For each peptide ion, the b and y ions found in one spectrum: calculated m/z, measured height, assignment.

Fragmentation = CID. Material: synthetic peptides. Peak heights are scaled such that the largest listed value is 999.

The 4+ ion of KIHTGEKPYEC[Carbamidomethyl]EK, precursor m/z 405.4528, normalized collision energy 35
121.60   1 "b2++"
138.58   15 "y2++"
147.11   113 "y1"
179.78   4 "b5+++"
218.60   33 "y3++"
240.65   67 "b4++"
265.49   4 "b7+++"
269.16   12 "b5++"
276.16   15 "y2"
283.12   8 "y4++"
318.48   4 "y7+++"
333.68   8 "b6++"
361.50   39 "y8+++"
364.65   33 "y5++"
380.51   176 "y9+++"
395.21   114 "b10+++"
413.18   255 "y6++"
436.19   175 "y3"
446.26   24 "b8++"
448.55   61 "b11+++"
459.87   132 "y11+++"
477.22   125 "y7++"
480.29   342 "b4"
497.57   708 "y12+++"
527.79   8 "b9++"
537.31   2 "b5"
541.74   204 "y8++"
565.23   167 "y4"
570.26   999 "y9++"
592.31   64 "b10++"
620.78   485 "y10++"
666.36   19 "b6"
672.32   51 "b11++"
728.29   47 "y5"
745.85   1 "y12++"
794.45   3 "b7"
825.34   126 "y6"
953.44   6 "y7"
1082.48   1 "y8"

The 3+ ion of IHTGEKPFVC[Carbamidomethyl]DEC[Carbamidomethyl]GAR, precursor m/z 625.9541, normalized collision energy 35
175.12   1 "y1"
205.11   2 "b4++"
232.11   1 "y4++"
246.16   5 "y2"
251.15   220 "b2"
296.63   2 "y5++"
303.18   7 "y3"
333.68   2 "b6++"
352.20   24 "b3"
354.14   3 "y6++"
382.21   3 "b7++"
409.22   5 "b4"
434.16   19 "y7++"
455.74   4 "b8++"
463.21   32 "y4"
483.69   13 "y8++"
505.28   20 "b9++"
538.26   11 "b5"
557.23   3 "y9++"
585.29   29 "b10++"
592.25   87 "y5"
605.75   100 "y10++"
642.81   12 "b11++"
666.36   7 "b6"
669.80   37 "y11++"
707.28   46 "y6"
707.33   46 "b12++"
734.32   17 "y12++"
762.83   384 "y13++"
763.41   384 "b7"
787.34   6 "b13++"
813.36   999 "y14++"
815.85   5 "b14++"
851.37   12 "b15++"
867.31   90 "y7"
881.89   8 "y15++"
910.48   6 "b8"
966.38   22 "y8"
1009.55   8 "b9"
1113.45   5 "y9"
1169.58   1 "b10"
1210.50   61 "y10"
1284.60   1 "b11"
1338.59   1 "y11"
1413.65   1 "b12"
1524.66   1 "y13"

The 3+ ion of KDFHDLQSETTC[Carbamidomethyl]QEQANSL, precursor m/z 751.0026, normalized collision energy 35
219.13   34 "y2"
244.13   15 "b2"
322.15   7 "b5++"
333.18   36 "y3"
378.69   13 "b6++"
391.20   3 "b3"
404.21   38 "y4"
442.72   284 "b7++"
486.23   44 "b8++"
528.26   45 "b4"
532.27   69 "y5"
550.75   394 "b9++"
601.28   333 "b10++"
643.28   188 "b5"
651.80   192 "b11++"
661.32   57 "y6"
731.82   240 "b12++"
756.37   43 "b6"
789.37   44 "y7"
795.85   249 "b13++"
860.37   297 "b14++"
884.43   30 "b7"
924.40   571 "b15++"
949.40   47 "y8"
959.92   617 "b16++"
971.46   34 "b8"
1016.94   999 "b17++"
1050.45   81 "y9"
1060.45   398 "b18++"
1061.95   41 "y18++"
1100.50   18 "b9"
1151.50   100 "y10"
1201.55   11 "b10"
1280.54   13 "y11"
1302.60   9 "b11"
1367.57   45 "y12"
1462.63   2 "b12"
1495.63   3 "y13"

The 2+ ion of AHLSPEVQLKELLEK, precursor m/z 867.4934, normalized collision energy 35
276.16   32 "y2"
322.19   270 "b3"
389.24   55 "y3"
409.22   222 "b4"
488.27   23 "b9++"
502.32   78 "y4"
506.27   17 "b5"
550.34   35 "y9++"
552.31   39 "b10++"
616.84   14 "b11++"
631.37   113 "y5"
635.31   72 "b6"
663.39   218 "y11++"
673.38   53 "b12++"
706.90   96 "y12++"
729.92   153 "b13++"
734.38   155 "b7"
759.46   137 "y6"
763.45   649 "y13++"
794.44   621 "b14++"
831.97   233 "y14++"
862.44   4 "b8"
872.55   49 "y7"
975.53   160 "b9"
1000.60   125 "y8"
1099.67   132 "y9"
1103.62   73 "b10"
1228.71   45 "y10"
1232.66   72 "b11"
1325.77   999 "y11"
1345.75   127 "b12"
1412.80   701 "y12"
1458.83   125 "b13"
1525.88   284 "y13"
1587.87   35 "b14"

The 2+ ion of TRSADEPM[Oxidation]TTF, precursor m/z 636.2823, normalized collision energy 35
258.16   47 "b2"
266.13   1 "b5++"
267.13   158 "y2"
345.19   6 "b3"
368.18   62 "y3"
379.18   3 "b7++"
416.23   39 "b4"
452.70   61 "b8++"
503.22   126 "b9++"
515.22   16 "y4"
531.25   416 "b5"
553.74   999 "b10++"
585.76   4 "y10++"
612.27   775 "y5"
660.29   929 "b6"
741.31   94 "y6"
757.35   22 "b7"
856.34   19 "y7"
904.38   245 "b8"
927.38   6 "y8"
1005.43   269 "b9"
1014.41   67 "y9"
1106.48   66 "b10"

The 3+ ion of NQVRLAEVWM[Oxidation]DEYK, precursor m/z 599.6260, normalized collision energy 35
220.11   4 "y3++"
243.11   85 "b2"
249.64   9 "b4++"
306.18   10 "b5++"
310.18   85 "y2"
341.70   108 "b6++"
342.18   108 "b3"
351.14   16 "y5++"
406.22   195 "b7++"
439.22   58 "y3"
444.18   262 "y6++"
455.76   414 "b8++"
493.72   148 "y7++"
498.28   53 "b4"
548.80   168 "b9++"
554.25   171 "y4"
558.24   61 "y8++"
593.76   90 "y9++"
611.36   29 "b5"
622.32   112 "b10++"
650.30   16 "y10++"
679.83   36 "b11++"
682.40   100 "b6"
701.28   306 "y5"
728.35   220 "y11++"
744.35   155 "b12++"
777.88   999 "y12++"
811.44   362 "b7"
825.88   179 "b13++"
841.91   26 "y13++"
887.36   707 "y6"
910.51   255 "b8"
986.43   131 "y7"
1096.59   15 "b9"
1115.47   65 "y8"
1186.51   6 "y9"

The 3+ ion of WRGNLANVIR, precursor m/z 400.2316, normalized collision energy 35
172.10   5 "b2++"
175.12   19 "y1"
194.14   6 "y3++"
200.61   5 "b3++"
251.16   85 "y4++"
286.68   65 "y5++"
288.20   194 "y2"
314.17   57 "b5++"
343.19   24 "b2"
343.22   24 "y6++"
349.69   730 "b6++"
387.27   129 "y3"
400.21   1 "b3"
400.24   1 "y7++"
406.71   47 "b7++"
428.75   11 "y8++"
456.25   86 "b8++"
501.31   999 "y4"
506.80   8 "y9++"
514.25   28 "b4"
572.35   70 "y5"
627.34   84 "b5"
685.44   3 "y6"
698.37   64 "b6"
799.48   1 "y7"
812.42   13 "b7"
856.50   1 "y8"
911.48   1 "b8"

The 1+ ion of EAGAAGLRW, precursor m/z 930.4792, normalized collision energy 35
329.15   10 "b4"
361.20   15 "y2"
400.18   13 "b5"
457.20   37 "b6"
474.28   16 "y3"
531.30   31 "y4"
570.29   46 "b7"
602.34   42 "y5"
673.38   60 "y6"
726.39   621 "b8"
730.40   83 "y7"
801.44   999 "y8"

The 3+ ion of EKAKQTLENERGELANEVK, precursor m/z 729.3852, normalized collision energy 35
229.14   7 "b4++"
245.14   4 "y4++"
246.18   142 "y2"
258.14   21 "b2"
293.17   33 "b5++"
329.18   47 "b3"
337.20   2 "y6++"
375.22   9 "y3"
400.24   4 "b7++"
430.23   2 "y8++"
457.28   28 "b4"
464.76   2 "b8++"
489.27   28 "y4"
508.28   99 "y9++"
560.30   43 "y5"
572.80   25 "y10++"
585.34   19 "b5"
586.30   13 "b10++"
629.82   178 "y11++"
664.35   13 "b11++"
673.39   73 "y6"
686.38   400 "b6"
692.86   20 "b12++"
694.34   132 "y12++"
750.89   82 "y13++"
757.38   51 "b13++"
799.47   15 "b7"
801.41   637 "y14++"
802.43   77 "y7"
813.93   49 "b14++"
849.44   85 "b15++"
859.45   50 "y8"
865.44   730 "y15++"
906.47   178 "b16++"
928.51   45 "b8"
929.49   499 "y16++"
965.01   999 "y17++"
970.99   938 "b17++"
1015.55   19 "y9"
1020.52   412 "b18++"
1042.55   15 "b9"
1144.60   6 "y10"
1171.60   19 "b10"
1258.64   9 "y11"
1327.70   1 "b11"
1384.72   1 "b12"
1387.68   4 "y12"
1500.77   2 "y13"
1513.76   1 "b13"
1601.81   2 "y14"
1697.88   1 "b15"
1729.87   1 "y15"

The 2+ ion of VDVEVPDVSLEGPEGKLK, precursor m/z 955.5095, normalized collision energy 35
314.17   26 "b3"
388.29   2 "y3"
443.21   202 "b4"
445.31   28 "y4"
485.78   6 "y9++"
529.30   4 "y10++"
542.28   127 "b5"
574.36   3 "y5"
578.83   7 "y11++"
636.35   2 "y12++"
639.33   87 "b6"
671.41   28 "y6"
684.87   220 "y13++"
728.43   166 "y7"
734.41   146 "y14++"
754.36   34 "b7"
798.93   48 "y15++"
825.91   13 "b16++"
848.46   418 "y16++"
853.43   55 "b8"
857.47   61 "y8"
882.46   1 "b17++"
905.98   1 "y17++"
940.46   11 "b9"
970.56   43 "y9"
1053.55   4 "b10"
1057.59   157 "y10"
1156.66   114 "y11"
1182.59   32 "b11"
1239.61   7 "b12"
1271.68   26 "y12"
1368.74   999 "y13"
1465.71   12 "b14"
1467.81   43 "y14"
1522.73   4 "b15"
1596.85   16 "y15"
1650.82   6 "b16"
1763.91   9 "b17"

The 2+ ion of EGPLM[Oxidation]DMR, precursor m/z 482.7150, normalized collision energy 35
175.12   136 "y1"
187.07   27 "b2"
284.12   10 "b3"
306.16   472 "y2"
341.16   2 "y5++"
389.68   608 "y6++"
397.21   23 "b4"
418.19   56 "y7++"
421.19   999 "y3"
544.24   22 "b5"
568.22   459 "y4"
659.27   264 "b6"
681.31   48 "y5"
778.36   33 "y6"
790.31   23 "b7"
835.38   172 "y7"

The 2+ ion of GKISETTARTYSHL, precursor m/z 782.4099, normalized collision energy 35
269.16   102 "y2"
299.21   46 "b3"
356.19   136 "y3"
359.19   4 "b7++"
386.24   38 "b4"
394.71   1 "b8++"
424.22   7 "y7++"
474.75   5 "y8++"
515.28   88 "b5"
519.26   53 "y4"
523.29   17 "b10++"
525.27   22 "y9++"
616.33   42 "b6"
620.30   109 "y5"
633.31   210 "y11++"
648.33   16 "b12++"
689.85   499 "y12++"
716.86   864 "b13++"
717.38   999 "b7"
776.40   58 "y6"
788.41   9 "b8"
847.44   139 "y7"
944.52   118 "b9"
948.49   188 "y8"
1045.56   86 "b10"
1049.54   284 "y9"
1178.58   99 "y10"
1208.63   266 "b11"
1265.61   286 "y11"
1295.66   223 "b12"
1378.70   46 "y12"